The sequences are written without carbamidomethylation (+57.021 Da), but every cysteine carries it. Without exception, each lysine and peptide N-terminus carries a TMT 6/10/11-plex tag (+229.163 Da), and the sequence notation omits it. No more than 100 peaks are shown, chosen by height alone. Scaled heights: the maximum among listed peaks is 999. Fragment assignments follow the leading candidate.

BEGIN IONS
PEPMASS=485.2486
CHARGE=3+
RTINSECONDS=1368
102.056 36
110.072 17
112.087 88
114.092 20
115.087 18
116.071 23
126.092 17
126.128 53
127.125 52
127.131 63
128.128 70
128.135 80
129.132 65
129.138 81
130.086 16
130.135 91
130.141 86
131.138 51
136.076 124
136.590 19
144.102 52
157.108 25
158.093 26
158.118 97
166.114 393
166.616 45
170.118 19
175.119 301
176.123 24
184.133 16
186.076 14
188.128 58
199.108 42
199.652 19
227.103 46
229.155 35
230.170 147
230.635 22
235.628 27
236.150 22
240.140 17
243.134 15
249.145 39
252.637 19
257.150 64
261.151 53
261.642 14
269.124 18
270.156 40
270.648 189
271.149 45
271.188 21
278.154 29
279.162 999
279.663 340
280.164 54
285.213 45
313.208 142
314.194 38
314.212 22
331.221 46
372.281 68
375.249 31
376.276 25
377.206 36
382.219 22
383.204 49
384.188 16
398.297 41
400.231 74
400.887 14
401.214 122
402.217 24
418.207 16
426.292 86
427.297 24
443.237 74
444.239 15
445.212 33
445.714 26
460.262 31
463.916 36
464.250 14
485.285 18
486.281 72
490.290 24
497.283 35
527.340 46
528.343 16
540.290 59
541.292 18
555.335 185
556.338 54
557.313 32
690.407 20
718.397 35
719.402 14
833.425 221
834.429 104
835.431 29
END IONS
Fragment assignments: {"175.119": "y1 +R", "331.221": "y2 +R", "166.114": "y2++", "460.262": "y3 +E", "230.635": "y3++", "557.313": "y4 +P", "279.162": "y4++", "418.207": "y6++ +YD", "377.206": "b1 +M[Oxidation]", "490.290": "b2 +I", "157.108": "y1-H2O", "158.093": "y1-NH3", "313.208": "y2-H2O", "314.194": "y2-NH3", "443.237": "y3-NH3", "540.290": "y4-NH3", "270.156": "y4-H2O++", "270.648": "y4-NH3++", "426.292": "b2-CH4SO", "555.335": "b3-CH4SO", "718.397": "b4-CH4SO", "833.425": "b5-CH4SO", "463.916": "precursor-CH4SO+++", "199.108": "internal PE-CO", "227.103": "internal PE", "243.134": "internal IE", "383.204": "internal PER", "102.056": "imm E", "112.087": "imm R-NH3", "136.076": "imm Y", "230.170": "tag ion", "126.128": "tag reporter", "127.125": "tag reporter", "127.131": "tag reporter", "128.128": "tag reporter", "128.135": "tag reporter", "129.132": "tag reporter", "129.138": "tag reporter", "130.135": "tag reporter", "130.141": "tag reporter", "131.138": "tag reporter", "166.616": "y2++ 13C", "176.123": "y1 13C", "271.149": "y4-NH3++ 13C", "279.663": "y4++ 13C", "280.164": "y4++ 13C2", "314.212": "y2-H2O 13C", "427.297": "b2-CH4SO 13C", "444.239": "y3-NH3 13C", "464.250": "precursor-CH4SO+++ 13C", "541.292": "y4-NH3 13C", "556.338": "b3-CH4SO 13C", "719.402": "b4-CH4SO 13C", "834.429": "b5-CH4SO 13C", "835.431": "b5-CH4SO 13C2"}
What it could be:
  M[Oxidation]IEYDPERR: 0.99
Modified residues: oxidation on M1
Calculated mass: 1452.7234 Da
Precursor mass error: +0.4 ppm
Share of listed intensity explained: 77%
Bond coverage: 7 of 8
Protein's organism: Mus musculus
Measured neutral mass: 1452.724 Da
Order not shown by the fragments: Y4-D5

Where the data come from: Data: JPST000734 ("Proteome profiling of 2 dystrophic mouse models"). Organism of origin: Mus musculus. Conditions of this sample: strain: C57BL/6 background; material: tibialis anterior muscle; health: mixed: healthy and Duchenne muscular dystrophy models; time: 80 weeks of age; multiplexed genotypes: wild type, mdx, mdx52 (3 mice each); fraction: IEF fraction 62. The proteins underwent trypsin digestion. Note that the data were acquired on Q Exactive with HCD fragmentation.